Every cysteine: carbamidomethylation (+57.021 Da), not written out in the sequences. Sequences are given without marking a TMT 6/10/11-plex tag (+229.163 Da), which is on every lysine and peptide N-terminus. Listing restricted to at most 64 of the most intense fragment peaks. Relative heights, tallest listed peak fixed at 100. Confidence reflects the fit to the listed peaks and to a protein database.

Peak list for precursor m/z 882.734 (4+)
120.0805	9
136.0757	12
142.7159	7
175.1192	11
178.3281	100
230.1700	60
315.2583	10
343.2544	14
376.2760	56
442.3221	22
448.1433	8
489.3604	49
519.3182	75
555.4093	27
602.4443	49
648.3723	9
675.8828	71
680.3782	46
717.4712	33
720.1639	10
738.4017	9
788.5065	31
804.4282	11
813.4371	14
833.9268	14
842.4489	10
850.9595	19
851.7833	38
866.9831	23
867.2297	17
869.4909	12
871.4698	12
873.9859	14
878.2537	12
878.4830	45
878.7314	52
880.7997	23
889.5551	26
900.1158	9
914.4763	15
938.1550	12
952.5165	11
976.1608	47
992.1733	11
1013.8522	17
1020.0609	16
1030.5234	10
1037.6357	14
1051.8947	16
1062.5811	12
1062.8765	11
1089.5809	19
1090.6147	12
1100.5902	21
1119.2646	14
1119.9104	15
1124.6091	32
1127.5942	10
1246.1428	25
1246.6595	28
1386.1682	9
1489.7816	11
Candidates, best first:
  LVIPNRDPTDESKDSSGPANSTADLLK, probability 99%
Backbone bonds with an ion: 14 of 26 | Precursor neutral mass: 3526.907 Da | Order taken from the database: P4-D7, P8-D10, E11-D14, G17-A19, N20-S21
Explained peaks:
120.0805	9 (?)
136.0757	12 (?)
142.7159	7 (?)
175.1192	11 (?)
178.3281	100 (?)
230.1700	60 (cleaved tag)
315.2583	10 (a1)
343.2544	14 (b1)
376.2760	56 (y1)
442.3221	22 (b2)
448.1433	8 (?)
489.3604	49 (y2)
519.3182	75 (b7++)
555.4093	27 (b3)
602.4443	49 (y3)
648.3723	9 (?)
675.8828	71 (b10++)
680.3782	46 (b14+++)
717.4712	33 (y4)
720.1639	10 (?)
738.4017	9 (b16+++)
788.5065	31 (y5)
804.4282	11 (?)
813.4371	14 (b19+++)
833.9268	14 (?)
842.4489	10 (?)
850.9595	19 (?)
851.7833	38 (?)
866.9831	23 (?)
867.2297	17 (?)
869.4909	12 (?)
871.4698	12 (?)
873.9859	14 (?)
878.2537	12 (?)
878.4830	45 (precursor-NH3++++)
878.7314	52 (precursor-NH3++++ isotope)
880.7997	23 (?)
889.5551	26 (y6)
900.1158	9 (?)
914.4763	15 (?)
938.1550	12 (?)
952.5165	11 (?)
976.1608	47 (b24+++)
992.1733	11 (?)
1013.8522	17 (b25+++)
1020.0609	16 (b14++)
1030.5234	10 (?)
1037.6357	14 (b7)
1051.8947	16 (?)
1062.5811	12 (?)
1062.8765	11 (?)
1089.5809	19 (y17++)
1090.6147	12 (?)
1100.5902	21 (?)
1119.2646	14 (?)
1119.9104	15 (?)
1124.6091	32 (?)
1127.5942	10 (?)
1246.1428	25 (y20++)
1246.6595	28 (?)
1386.1682	9 (?)
1489.7816	11 (?)

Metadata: Species sampled: Homo sapiens. The peptides result from digestion with trypsin. The spectra come from Orbitrap Fusion Lumos, and fragmentation was by HCD.